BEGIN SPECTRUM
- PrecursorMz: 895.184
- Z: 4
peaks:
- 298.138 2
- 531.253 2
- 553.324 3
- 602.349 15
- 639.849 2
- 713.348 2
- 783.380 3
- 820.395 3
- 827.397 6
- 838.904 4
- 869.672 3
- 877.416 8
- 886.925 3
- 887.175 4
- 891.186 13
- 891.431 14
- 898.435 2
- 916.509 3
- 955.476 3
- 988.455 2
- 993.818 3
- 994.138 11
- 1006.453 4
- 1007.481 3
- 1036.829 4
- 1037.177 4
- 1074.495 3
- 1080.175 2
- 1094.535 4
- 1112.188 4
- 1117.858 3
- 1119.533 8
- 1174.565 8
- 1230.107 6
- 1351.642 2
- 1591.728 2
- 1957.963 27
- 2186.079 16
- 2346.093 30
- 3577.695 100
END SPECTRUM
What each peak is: {"553.324": "y4+", "713.348": "y5+", "827.397": "y6+", "898.435": "y7+", "531.253": "y8++", "1957.963": "y16+", "2186.079": "y18+", "2346.093": "y19+", "1230.107": "y20++", "820.395": "y20+++", "955.476": "y23+++", "993.818": "y24+++", "877.416": "b7+", "1006.453": "b8+", "1119.533": "b9+", "891.431": "y14-H2O++", "988.455": "b8-H2O+"}
Sequence: NLNEKDYELLC[Carbamidomethyl]LDGTRKPVEEYANC[Carbamidomethyl]H[Carbamidomethyl]LAR
Assignment confidence: 35%
Other contenders: anything else (65%)
Observed mass: 3576.707 Da

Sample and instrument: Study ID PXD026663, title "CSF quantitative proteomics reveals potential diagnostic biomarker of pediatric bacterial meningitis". The analysed material came from Homo sapiens. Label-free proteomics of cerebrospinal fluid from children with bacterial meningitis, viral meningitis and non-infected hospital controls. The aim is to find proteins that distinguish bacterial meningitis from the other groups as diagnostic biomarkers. Recorded for this sample: material: cerebrospinal fluid. The digest was prepared with trypsin. Acquisition instrument: Q Exactive. Note that fragments of known charge are reported as if singly charged.